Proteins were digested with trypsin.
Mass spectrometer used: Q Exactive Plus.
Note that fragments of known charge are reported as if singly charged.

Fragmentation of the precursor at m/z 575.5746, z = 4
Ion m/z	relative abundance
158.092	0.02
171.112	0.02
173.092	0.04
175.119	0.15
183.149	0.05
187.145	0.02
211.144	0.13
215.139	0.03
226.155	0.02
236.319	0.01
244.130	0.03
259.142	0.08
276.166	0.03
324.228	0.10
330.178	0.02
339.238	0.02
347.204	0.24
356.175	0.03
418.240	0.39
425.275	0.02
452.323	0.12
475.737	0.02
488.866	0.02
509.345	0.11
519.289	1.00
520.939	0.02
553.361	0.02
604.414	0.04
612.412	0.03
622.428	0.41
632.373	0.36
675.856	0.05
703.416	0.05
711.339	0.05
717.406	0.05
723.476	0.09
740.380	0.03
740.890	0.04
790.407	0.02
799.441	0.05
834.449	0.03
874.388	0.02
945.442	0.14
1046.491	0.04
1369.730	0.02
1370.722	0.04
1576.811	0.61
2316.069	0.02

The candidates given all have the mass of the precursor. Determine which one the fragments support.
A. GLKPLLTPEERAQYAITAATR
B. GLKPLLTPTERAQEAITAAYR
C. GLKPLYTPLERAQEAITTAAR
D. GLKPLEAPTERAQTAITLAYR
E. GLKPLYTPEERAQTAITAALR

The answer is A, GLKPLLTPEERAQYAITAATR.

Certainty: 99%
Fragment assignments: 519.289: y5; 1576.811: y14; 622.428: b6; 418.240: y4; 632.373: y6; 347.204: y3; 175.119: y1; 211.144: internal PL; 452.323: internal LKPL; 509.345: b5; 324.228: internal PLL; 723.476: b7; 259.142: y2-NH3; 183.149: internal PL-CO; 711.339: internal PEERAQ; 675.856: y12²⁺; 717.406: b13²⁺; 703.416: y7; 173.092: internal TA; 604.414: b6-H2O; 215.139: internal LT; 276.166: y2; 834.449: b15²⁺; 244.130: internal TAA; 740.380: y13²⁺; 171.112: b2; 425.275: internal PLLT; 330.178: y3-NH3; 158.092: y1-NH3; 339.238: internal LKP; 187.145: internal LT-CO; 226.155: internal KP